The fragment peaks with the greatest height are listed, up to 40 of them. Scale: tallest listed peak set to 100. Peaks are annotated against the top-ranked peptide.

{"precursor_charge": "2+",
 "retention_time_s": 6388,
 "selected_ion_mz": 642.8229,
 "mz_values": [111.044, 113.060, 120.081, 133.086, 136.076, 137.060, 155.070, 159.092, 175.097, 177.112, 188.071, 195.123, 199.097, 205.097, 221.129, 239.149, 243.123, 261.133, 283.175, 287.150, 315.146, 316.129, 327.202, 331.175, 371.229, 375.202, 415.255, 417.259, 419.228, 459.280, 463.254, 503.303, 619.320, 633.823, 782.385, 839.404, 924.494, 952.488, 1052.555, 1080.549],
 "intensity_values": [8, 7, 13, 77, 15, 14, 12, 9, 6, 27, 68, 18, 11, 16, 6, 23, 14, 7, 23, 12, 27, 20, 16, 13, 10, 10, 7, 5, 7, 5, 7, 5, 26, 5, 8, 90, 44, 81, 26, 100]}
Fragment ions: 205.097 [y1], 417.259 [b3], 619.320 [b5], 782.385 [b6], 839.404 [b7], 952.488 [b8], 1080.549 [b9], 315.146 [y2-H2O], 316.129 [y2-NH3], 287.150 [b2-NH3], 924.494 [a8], 1052.555 [a9], 633.823 [precursor-H2O 2+], 120.081 [Imm-F], 136.076 [Imm-Y], 159.092 [Imm-W]
Ranked matches:
* RFLSDYGLQW: 0.99
Mods: none
Backbone bonds with an ion: 6 of 9
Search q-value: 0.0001
Source protein: UBX domain-containing protein 11 (UBXN11, Q5T124)
Residues: 145-154
Observed mass: 1283.631 Da
Order not fixed by the main ion series: R1-L3, S4-D5

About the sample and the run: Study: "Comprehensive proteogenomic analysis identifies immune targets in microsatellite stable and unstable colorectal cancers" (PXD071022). Species of origin: Homo sapiens. The sample: material: primary tumor tissue (sigmoid colon); clinical group: colon adenocarcinoma; extract: HLA class I peptides (W6/32 immunoprecipitation). Sample preparation did not include digestion with a protease. Instrument of acquisition: Orbitrap Ascend.